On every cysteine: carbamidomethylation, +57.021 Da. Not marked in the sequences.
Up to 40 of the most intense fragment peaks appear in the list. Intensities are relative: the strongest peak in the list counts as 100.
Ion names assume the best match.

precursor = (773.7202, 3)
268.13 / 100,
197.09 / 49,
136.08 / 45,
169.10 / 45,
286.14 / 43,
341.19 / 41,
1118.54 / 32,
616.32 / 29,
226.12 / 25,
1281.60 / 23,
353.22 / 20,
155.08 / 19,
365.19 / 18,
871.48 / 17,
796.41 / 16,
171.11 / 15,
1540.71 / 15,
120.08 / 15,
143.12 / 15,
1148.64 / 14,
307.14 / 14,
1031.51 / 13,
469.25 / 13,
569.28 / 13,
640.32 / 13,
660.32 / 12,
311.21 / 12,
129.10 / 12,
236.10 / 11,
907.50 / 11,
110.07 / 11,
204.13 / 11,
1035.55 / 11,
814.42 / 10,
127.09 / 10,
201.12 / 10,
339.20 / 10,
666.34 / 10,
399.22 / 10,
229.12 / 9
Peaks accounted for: [(204.13, "y2"), (341.19, "y3"), (469.25, "y4"), (616.32, "y5"), (871.48, "y8"), (1031.51, "y9"), (1118.54, "y10"), (1281.60, "y11"), (1540.71, "y14"), (197.09, "b2"), (268.13, "b3"), (666.34, "b7"), (129.10, "y1-H2O"), (169.10, "a2"), (143.12, "internal IG-CO"), (171.11, "internal IG"), (201.12, "internal ID-CO"), (229.12, "internal ID"), (286.14, "internal GID"), (339.20, "internal PAIG"), (399.22, "internal IGID"), (110.07, "H immonium"), (120.08, "F immonium"), (136.08, "Y immonium")]
Shortlist:
  [Acetyl]-GPAIGIDLGTTYSCVGVFQHGK | 99%
Calculated monoisotopic mass: 2318.1365 Da; Intensity explained: 72%; Cleavages seen: 12 of 21; Protein match: Heat shock-related 70 kDa protein 2 (HSPA2, P54652); Location: 5-26; Residues whose order the peaks leave open: G1-P2, I4-D7, G9-T11, V15-V17, G21-K22

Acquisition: Sample species: Homo sapiens. Sample details: clinical group: histologically normal; time: adult; material: ovary; extract: SDS-PAGE gel protein fractionation; method: gel fractionation, LTQ Orbitrap Elite; fraction: 12. Proteolysis: trypsin. Fragmented using HCD.